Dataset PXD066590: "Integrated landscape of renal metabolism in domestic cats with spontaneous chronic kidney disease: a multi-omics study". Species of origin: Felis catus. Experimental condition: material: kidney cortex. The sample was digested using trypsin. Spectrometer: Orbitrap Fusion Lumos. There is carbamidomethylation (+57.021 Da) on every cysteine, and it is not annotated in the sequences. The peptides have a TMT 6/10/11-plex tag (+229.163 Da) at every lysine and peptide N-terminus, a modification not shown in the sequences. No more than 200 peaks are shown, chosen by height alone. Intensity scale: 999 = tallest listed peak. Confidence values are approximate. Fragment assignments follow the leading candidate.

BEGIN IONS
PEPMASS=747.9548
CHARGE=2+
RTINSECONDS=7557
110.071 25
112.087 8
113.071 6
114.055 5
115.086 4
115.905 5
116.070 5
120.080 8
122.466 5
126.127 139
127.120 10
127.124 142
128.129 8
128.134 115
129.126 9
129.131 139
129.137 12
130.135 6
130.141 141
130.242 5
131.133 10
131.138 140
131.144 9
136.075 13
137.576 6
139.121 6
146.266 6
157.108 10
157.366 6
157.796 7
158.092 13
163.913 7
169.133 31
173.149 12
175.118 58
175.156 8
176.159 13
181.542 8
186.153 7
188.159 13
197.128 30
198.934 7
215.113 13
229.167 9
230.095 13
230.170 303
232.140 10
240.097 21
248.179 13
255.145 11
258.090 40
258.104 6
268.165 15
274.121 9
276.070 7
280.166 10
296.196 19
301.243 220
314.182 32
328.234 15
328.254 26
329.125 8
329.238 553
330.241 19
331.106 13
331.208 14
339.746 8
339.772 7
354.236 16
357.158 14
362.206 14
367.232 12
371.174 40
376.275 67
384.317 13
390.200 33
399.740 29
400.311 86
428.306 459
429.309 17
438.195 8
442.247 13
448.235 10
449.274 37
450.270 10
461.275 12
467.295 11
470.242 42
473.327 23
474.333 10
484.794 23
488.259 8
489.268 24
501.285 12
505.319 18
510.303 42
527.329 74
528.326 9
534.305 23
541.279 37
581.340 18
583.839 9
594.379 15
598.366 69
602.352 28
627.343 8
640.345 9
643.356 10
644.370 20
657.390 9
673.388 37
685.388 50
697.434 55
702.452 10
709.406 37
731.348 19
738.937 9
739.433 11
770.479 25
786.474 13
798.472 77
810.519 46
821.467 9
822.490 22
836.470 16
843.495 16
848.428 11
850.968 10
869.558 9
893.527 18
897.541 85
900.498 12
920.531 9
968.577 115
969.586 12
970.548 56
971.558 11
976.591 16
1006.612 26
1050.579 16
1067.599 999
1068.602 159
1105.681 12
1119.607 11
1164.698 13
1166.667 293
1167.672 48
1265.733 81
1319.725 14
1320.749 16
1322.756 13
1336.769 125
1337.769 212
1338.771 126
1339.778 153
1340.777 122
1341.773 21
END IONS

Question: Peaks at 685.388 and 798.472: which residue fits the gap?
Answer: They sit 113.084 apart, and that matches leucine or isoleucine (L/I) (residue mass 113.084).

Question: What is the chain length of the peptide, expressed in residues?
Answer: A total of 12 residues.

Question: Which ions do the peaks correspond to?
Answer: y1 +R = 175.12, y2 +G = 232.14, y3 +V = 331.21, y5 +PV = 527.33, y6 +A = 598.37, y7 +V = 697.43, y8 +L = 810.52, y9 +C = 970.55, y10 +P = 1067.60, y10 2+ = 534.31, y11 +V = 1166.67, y11 2+ = 583.84, b1 +V = 329.24, b2 +V = 428.31, b4 +PC = 685.39, b5 +L = 798.47, b6 +V = 897.54, b7 +A = 968.58, b9 +PV = 1164.70, y1-H2O = 157.11, y1-NH3 = 158.09, y2-NH3 = 215.11, y3-NH3 = 314.18, y5-NH3 = 510.30, y6-NH3 = 581.34, y10-NH3 = 1050.58, a1 = 301.24, a2 = 400.31, a4 = 657.39, a5 = 770.48, p-NH3 2+ = 739.43, internal-VP-CO = 169.13, internal-VP = 197.13, internal-PC-CO = 230.10, internal-PC = 258.09, internal-VAP = 268.17, internal-CL = 274.12, internal-PVV = 296.20, internal-VPC = 357.16, internal-VAPV = 367.23, internal-PCL = 371.17, internal-VPCL = 470.24, internal-PCLVA = 541.28, imm. R-NH3 = 112.09, whole tag = 230.17, reporter = 126.13, reporter = 127.12, reporter = 127.12, reporter = 128.13, reporter = 128.13, reporter = 129.13, reporter = 129.13, reporter = 129.14, reporter = 130.14, reporter = 130.14, reporter = 131.13, reporter = 131.14, reporter = 131.14, b1 iso1 = 330.24, b2 iso1 = 429.31, b7 iso1 = 969.59, y9 iso1 = 971.56, y10 iso1 = 1068.60, y11 iso1 = 1167.67

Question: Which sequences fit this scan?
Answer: VVPCLVAPVVGR (99%)

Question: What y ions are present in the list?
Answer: y1, y2, y3, y5, y6, y7, y8, y9, y10 and y11.

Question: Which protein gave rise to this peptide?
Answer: Calponin-homology (CH) domain-containing protein (FLNB, A0ABI7YC43), residues 988 to 999.

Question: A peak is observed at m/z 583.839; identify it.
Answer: The peak at m/z 583.839 is y11 2+: the last 11 residues (VPCLVAPVVGR), charge 2+.

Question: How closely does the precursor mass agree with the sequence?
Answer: Calculation gives m/z 747.9550, hence an error of -0.3 ppm.